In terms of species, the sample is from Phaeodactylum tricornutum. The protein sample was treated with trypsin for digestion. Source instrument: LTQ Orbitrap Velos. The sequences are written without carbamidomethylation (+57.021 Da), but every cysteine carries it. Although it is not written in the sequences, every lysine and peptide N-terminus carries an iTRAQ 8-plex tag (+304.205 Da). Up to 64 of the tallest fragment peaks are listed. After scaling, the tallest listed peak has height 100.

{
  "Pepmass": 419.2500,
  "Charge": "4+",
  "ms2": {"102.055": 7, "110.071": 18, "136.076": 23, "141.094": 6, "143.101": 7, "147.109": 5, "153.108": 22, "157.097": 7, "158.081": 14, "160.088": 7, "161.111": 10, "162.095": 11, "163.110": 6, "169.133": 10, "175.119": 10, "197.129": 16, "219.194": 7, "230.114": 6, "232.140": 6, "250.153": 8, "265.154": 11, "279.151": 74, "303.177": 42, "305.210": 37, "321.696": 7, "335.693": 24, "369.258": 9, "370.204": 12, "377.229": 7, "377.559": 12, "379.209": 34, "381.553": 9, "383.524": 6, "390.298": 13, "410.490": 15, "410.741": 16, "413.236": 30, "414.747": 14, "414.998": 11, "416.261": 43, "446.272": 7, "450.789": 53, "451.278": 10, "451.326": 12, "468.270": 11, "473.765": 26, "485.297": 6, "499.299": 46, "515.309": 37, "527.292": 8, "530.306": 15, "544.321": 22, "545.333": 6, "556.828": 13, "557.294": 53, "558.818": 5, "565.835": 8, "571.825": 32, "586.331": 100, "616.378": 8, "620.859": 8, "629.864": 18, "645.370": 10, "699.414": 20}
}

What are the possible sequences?
YKETQIAGR
Conf.: 0.99

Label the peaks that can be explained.
450.789 b2^2+, 416.261 y4, 303.177 y3, 305.210 cleaved tag, 515.309 b3^2+, 136.076 Imm-Y, 544.321 y5, 629.864 b5^2+, 414.747 precursor-H2O^4+, 556.828 b4-H2O^2+, 468.270 b1, 414.998 precursor-NH3^4+, 175.119 y1, 645.370 y6, 565.835 b4^2+, 527.292 y5-NH3, 620.859 b5-H2O^2+, 102.055 Imm-E, 232.140 y2

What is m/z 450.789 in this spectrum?
At m/z 450.789: b2^2+, corresponding to the first 2 residues (YK), charge 2+.

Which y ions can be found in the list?
y1, y2, y3, y4, y5 and y6.